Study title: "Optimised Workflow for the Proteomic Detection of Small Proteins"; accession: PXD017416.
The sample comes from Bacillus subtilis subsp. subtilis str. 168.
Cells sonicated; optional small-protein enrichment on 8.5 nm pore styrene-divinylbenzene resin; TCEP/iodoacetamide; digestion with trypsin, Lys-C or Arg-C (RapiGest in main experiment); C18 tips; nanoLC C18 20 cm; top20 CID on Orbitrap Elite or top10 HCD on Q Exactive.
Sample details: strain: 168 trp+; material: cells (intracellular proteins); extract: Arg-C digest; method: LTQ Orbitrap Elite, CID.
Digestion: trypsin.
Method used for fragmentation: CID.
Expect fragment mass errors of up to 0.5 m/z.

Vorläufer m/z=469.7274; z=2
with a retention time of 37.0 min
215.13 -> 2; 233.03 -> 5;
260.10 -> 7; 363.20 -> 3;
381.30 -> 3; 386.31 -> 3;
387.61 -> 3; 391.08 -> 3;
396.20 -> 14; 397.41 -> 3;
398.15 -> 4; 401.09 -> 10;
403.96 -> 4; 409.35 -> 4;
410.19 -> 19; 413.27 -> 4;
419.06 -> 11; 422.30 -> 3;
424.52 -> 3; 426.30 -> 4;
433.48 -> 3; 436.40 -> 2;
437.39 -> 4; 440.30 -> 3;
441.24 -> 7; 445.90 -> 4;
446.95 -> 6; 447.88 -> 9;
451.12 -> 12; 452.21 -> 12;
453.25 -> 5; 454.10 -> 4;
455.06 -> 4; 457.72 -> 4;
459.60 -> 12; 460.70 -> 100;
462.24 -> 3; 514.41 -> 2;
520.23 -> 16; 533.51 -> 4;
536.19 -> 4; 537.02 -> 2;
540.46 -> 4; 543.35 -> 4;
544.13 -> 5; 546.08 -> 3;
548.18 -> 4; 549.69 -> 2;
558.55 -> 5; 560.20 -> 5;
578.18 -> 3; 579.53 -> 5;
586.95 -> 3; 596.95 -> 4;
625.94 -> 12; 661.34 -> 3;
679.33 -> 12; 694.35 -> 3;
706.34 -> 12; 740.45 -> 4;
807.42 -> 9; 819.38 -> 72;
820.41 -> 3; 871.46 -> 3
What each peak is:
y3 +WLT	419.06
y4 +E	548.18
y5 +M	679.33
y6 +K	807.42
b2 +MK	260.10
b4 +ME	520.23
b5 +W	706.34
b6 +L	819.38
b6++	410.19
y2-H2O	215.13
y5-H2O	661.34
a3	363.20
p-H2O++	460.70
b6 isotope	820.41
Candidate peptides:
1. MKMEWLT, probability 0.99
Modified residues: none
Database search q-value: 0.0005
Source protein: 5-oxoprolinase subunit C (pxpC, Q7WY77)
Location: 329-335
Species: Bacillus subtilis